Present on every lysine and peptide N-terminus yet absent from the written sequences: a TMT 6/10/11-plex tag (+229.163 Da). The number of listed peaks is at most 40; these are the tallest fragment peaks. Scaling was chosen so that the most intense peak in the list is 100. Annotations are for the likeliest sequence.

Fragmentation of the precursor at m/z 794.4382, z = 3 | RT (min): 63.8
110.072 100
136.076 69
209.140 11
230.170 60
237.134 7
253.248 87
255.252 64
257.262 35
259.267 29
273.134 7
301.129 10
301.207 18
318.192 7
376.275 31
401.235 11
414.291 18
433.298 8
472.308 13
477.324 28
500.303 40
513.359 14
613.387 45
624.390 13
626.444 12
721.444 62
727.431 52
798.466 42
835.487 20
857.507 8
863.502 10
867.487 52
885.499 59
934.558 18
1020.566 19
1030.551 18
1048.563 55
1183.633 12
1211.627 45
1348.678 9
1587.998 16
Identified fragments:
| m/z | ion |
|---|---|
| 376.275 | y1 +K |
| 477.324 | y2 +T |
| 624.390 | y3 +F |
| 721.444 | y4 +P |
| 835.487 | y5 +N |
| 934.558 | y6 +V |
| 401.235 | b2 +GN |
| 500.303 | b3 +V |
| 613.387 | b4 +L |
| 727.431 | b5 +N |
| 798.466 | b6 +A |
| 885.499 | b7 +S |
| 1048.563 | b8 +Y |
| 1211.627 | b9 +Y |
| 1348.678 | b10 +H |
| 867.487 | b7-H2O |
| 1030.551 | b8-H2O |
| 472.308 | a3 |
| 857.507 | a7 |
| 1020.566 | a8 |
| 1183.633 | a9 |
| 209.140 | internal-HV-CO |
| 237.134 | internal-HV |
| 273.134 | internal-YH-CO |
| 301.129 | internal-YH |
| 110.072 | immonium H |
| 136.076 | immonium Y |
| 230.170 | intact tag |
Leading candidate: GNVLNASYYHVVNPFTK
Chance of being right: 99%
Chemical formula: C105[13C]8H171N25[15N]2O29
Mass error: -0.7 ppm
Explained intensity: 74%
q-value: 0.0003
Observed mass: 2380.293 Da
Residues whose order the peaks leave open: G1-N2

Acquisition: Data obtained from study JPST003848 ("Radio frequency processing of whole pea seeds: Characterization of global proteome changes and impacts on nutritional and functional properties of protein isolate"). Origin (species): Lathyrus oleraceus subsp. oleraceus. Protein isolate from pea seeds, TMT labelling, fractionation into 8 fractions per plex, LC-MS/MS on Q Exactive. Experimental condition: material: seed protein isolate. The digestion used trypsin. Analysis was carried out on Q Exactive.